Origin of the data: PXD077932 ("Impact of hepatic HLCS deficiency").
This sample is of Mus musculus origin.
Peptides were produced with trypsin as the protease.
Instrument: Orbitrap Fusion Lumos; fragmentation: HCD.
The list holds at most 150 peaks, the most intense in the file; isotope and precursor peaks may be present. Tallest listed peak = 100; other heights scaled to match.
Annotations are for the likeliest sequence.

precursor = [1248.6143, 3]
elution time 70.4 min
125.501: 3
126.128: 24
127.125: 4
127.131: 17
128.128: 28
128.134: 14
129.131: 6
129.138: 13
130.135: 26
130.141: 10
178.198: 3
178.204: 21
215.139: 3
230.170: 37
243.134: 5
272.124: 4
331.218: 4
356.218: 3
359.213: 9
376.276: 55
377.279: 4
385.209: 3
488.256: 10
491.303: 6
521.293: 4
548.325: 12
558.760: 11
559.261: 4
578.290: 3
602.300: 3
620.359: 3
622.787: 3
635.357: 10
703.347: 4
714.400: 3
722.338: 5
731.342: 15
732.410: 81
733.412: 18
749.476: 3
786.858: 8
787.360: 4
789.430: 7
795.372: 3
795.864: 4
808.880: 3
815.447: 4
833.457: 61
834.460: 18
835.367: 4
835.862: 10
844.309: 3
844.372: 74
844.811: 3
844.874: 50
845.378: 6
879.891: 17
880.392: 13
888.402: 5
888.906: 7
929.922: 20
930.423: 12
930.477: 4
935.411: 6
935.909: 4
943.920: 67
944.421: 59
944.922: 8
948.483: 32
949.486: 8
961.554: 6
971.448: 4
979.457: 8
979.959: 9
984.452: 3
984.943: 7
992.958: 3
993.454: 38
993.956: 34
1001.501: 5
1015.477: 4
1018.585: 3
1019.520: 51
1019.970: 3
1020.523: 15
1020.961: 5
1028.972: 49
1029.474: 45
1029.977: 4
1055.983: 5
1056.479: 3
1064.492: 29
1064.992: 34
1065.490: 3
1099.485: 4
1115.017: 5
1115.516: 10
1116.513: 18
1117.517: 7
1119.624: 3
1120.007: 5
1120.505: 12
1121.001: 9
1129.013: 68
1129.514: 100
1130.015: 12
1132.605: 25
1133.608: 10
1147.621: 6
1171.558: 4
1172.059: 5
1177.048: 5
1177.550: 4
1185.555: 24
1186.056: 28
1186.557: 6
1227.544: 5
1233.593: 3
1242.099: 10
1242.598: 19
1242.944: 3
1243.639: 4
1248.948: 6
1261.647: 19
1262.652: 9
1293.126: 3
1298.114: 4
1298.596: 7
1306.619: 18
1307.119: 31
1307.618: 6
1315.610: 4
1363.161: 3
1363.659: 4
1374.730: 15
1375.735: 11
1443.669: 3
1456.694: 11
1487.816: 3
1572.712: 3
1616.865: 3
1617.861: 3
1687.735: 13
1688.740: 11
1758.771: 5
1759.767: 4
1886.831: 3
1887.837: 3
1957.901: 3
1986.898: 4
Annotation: 376.276 -> y1+ +K[+229.1629] | 491.303 -> y2+ +D | 548.325 -> y3+ +G | 635.357 -> y4+ +S | 732.410 -> y5+ +P | 833.457 -> y6+ +T | 948.483 -> y7+ +D | 1019.520 -> y8+ +A | 1132.605 -> y9+ +I | 1261.647 -> y10+ +E | 1374.730 -> y11+ +L | 1487.816 -> y12+ +I | 1616.865 -> y13+ +E | 359.213 -> b1+ +[+229.1629]-E | 488.256 -> b2+ +E | 602.300 -> b4+ +GG | 731.342 -> b5+ +E | 1116.513 -> b8+ +NRD | 558.760 -> b8++ | 622.787 -> b9++ +Q | 1315.610 -> b10+ +A | 1443.669 -> b11+ +Q | 722.338 -> b11++ | 1572.712 -> b12+ +E | 786.858 -> b12++ | 1687.735 -> b13+ +D | 844.372 -> b13++ | 1758.771 -> b14+ +A | 879.891 -> b14++ | 1886.831 -> b15+ +Q | 943.920 -> b15++ | 993.454 -> b16++ +V | 1028.972 -> b17++ +A | 1064.492 -> b18++ +A | 1129.013 -> b19++ +E | 1185.555 -> b20++ +I | 1242.099 -> b21++ +L | 1306.619 -> b22++ +E | 1363.161 -> b23++ +I | 714.400 -> y5-H2O+ | 815.447 -> y6-H2O+ | 930.477 -> y7-H2O+ | 1243.639 -> y10-H2O+ | 984.452 -> b7-NH3+ | 1099.485 -> b8-NH3+ | 1227.544 -> b9-NH3+ | 835.367 -> b13-H2O++ | 835.862 -> b13-NH3++ | 935.411 -> b15-NH3++ | 984.943 -> b16-NH3++ | 1019.970 -> b17-H2O++ | 1055.983 -> b18-NH3++ | 1120.007 -> b19-H2O++ | 1120.505 -> b19-NH3++ | 1177.048 -> b20-NH3++ | 1233.593 -> b21-NH3++ | 1298.114 -> b22-NH3++ | 331.218 -> a1+ | 703.347 -> a5+ | 215.139 -> internal EI-CO | 243.134 -> internal EI | 272.124 -> internal AAE | 356.218 -> internal EIL | 385.209 -> internal AAEI | 230.170 -> whole tag | 126.128 -> reporter ion | 127.125 -> reporter ion | 127.131 -> reporter ion | 128.128 -> reporter ion | 128.134 -> reporter ion | 129.131 -> reporter ion | 129.138 -> reporter ion | 130.135 -> reporter ion | 130.141 -> reporter ion | 377.279 -> y1+ M+1 | 559.261 -> b8++ M+1 | 733.412 -> y5+ M+1 | 787.360 -> b12++ M+1 | 834.460 -> y6+ M+1 | 844.874 -> b13++ M+1 | 845.378 -> b13++ M+2 | 880.392 -> b14++ M+1 | 935.909 -> b15-NH3++ M+1 | 944.421 -> b15++ M+1 | 944.922 -> b15++ M+2 | 949.486 -> y7+ M+1 | 993.956 -> b16++ M+1 | 1020.523 -> y8+ M+1 | 1029.474 -> b17++ M+1 | 1029.977 -> b17++ M+2 | 1056.479 -> b18-NH3++ M+1 | 1064.992 -> b18++ M+1 | 1065.490 -> b18++ M+2 | 1117.517 -> b8+ M+1 | 1121.001 -> b19-NH3++ M+1 | 1129.514 -> b19++ M+1 | 1130.015 -> b19++ M+2 | 1133.608 -> y9+ M+1 | 1177.550 -> b20-NH3++ M+1 | 1186.056 -> b20++ M+1 | 1186.557 -> b20++ M+2 | 1242.598 -> b21++ M+1 | 1262.652 -> y10+ M+1 | 1307.119 -> b22++ M+1 | 1307.618 -> b22++ M+2 | 1363.659 -> b23++ M+1 | 1375.735 -> y11+ M+1 | 1617.861 -> y13+ M+1 | 1688.740 -> b13+ M+1 | 1759.767 -> b14+ M+1 | 1887.837 -> b15+ M+1
Peptide: [+229.1629]-EEGGENRDQAQEDAQVAAEILEIADTPSGDK[+229.1629] (99%)
Modified residues: a TMT 6/10/11-plex tag on the N-terminus and a TMT 6/10/11-plex tag on K31
Elemental formula: C149[13C]8H253N41[15N]2O62
Calculated mass: 3742.8175 Da
Precursor mass error: +0.9 ppm
Order not shown by the fragments: N6-D8